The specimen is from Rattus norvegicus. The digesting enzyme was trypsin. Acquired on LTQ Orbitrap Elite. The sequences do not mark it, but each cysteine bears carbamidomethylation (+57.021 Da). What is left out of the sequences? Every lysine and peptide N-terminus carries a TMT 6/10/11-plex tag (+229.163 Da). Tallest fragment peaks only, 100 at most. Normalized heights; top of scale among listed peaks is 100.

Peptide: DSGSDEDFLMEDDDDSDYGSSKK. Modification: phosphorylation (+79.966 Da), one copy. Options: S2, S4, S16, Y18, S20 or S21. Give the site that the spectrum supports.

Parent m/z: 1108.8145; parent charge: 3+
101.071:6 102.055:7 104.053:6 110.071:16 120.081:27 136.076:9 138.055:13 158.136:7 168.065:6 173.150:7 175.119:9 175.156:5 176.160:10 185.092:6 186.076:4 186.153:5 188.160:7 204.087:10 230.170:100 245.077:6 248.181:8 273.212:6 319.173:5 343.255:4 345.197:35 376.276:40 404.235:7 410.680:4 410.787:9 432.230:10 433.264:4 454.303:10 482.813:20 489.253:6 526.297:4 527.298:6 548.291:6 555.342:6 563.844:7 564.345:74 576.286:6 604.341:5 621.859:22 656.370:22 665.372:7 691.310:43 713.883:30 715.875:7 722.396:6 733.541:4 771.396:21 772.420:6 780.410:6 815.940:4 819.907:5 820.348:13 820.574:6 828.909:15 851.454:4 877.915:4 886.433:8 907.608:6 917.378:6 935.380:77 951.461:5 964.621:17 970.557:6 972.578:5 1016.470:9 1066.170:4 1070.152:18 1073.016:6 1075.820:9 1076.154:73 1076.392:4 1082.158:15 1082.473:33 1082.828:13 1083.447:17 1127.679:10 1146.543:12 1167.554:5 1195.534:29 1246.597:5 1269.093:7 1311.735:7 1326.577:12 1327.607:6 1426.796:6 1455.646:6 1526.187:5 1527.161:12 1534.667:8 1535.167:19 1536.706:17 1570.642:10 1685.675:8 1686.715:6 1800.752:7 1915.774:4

The modification is located at S16, i.e. DSGSDEDFLMEDDDDS(ph)DYGSSKK. The evidence from y6²⁺ at 564.345, y7²⁺ at 621.859 and y6 at 1127.679 fits S16 and not Y18. The signal assigned to y5²⁺ at 482.813, y6²⁺ at 564.345 and y7²⁺ at 621.859 is compatible with S16 and not with S20. For y5²⁺ at 482.813, y6²⁺ at 564.345 and y7²⁺ at 621.859, S16 gives a match and placement on S21 gives none.

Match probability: 99%
Fragment annotation: 376.276 = y1, 733.541 = y2, 820.574 = y3, 410.787 = y3²⁺, 907.608 = y4, 454.303 = y4²⁺, 964.621 = y5, 482.813 = y5²⁺, 1127.679 = y6, 564.345 = y6²⁺, 621.859 = y7²⁺, 345.197 = b1, 432.230 = b2, 489.253 = b3, 576.286 = b4, 691.310 = b5, 820.348 = b6, 935.380 = b7, 1195.534 = b9, 1326.577 = b10, 1570.642 = b12, 1685.675 = b13, 555.342 = y6-H2O²⁺, 1311.735 = y8-H3PO4, 656.370 = y8-H3PO4²⁺, 713.883 = y9-H3PO4²⁺, 771.396 = y10-H3PO4²⁺, 828.909 = y11-H3PO4²⁺, 886.433 = y12-H3PO4²⁺, 1016.470 = y14-H3PO4²⁺, 1073.016 = y15-H3PO4²⁺, 1146.543 = y16-H3PO4²⁺, 917.378 = b7-H2O, 404.235 = a2, 548.291 = a4, 1076.154 = parent-H3PO4³⁺, 245.077 = DE internal, 102.055 = E immonium, 104.053 = M immonium, 120.081 = F immonium, 136.076 = Y immonium, 230.170 = cleaved tag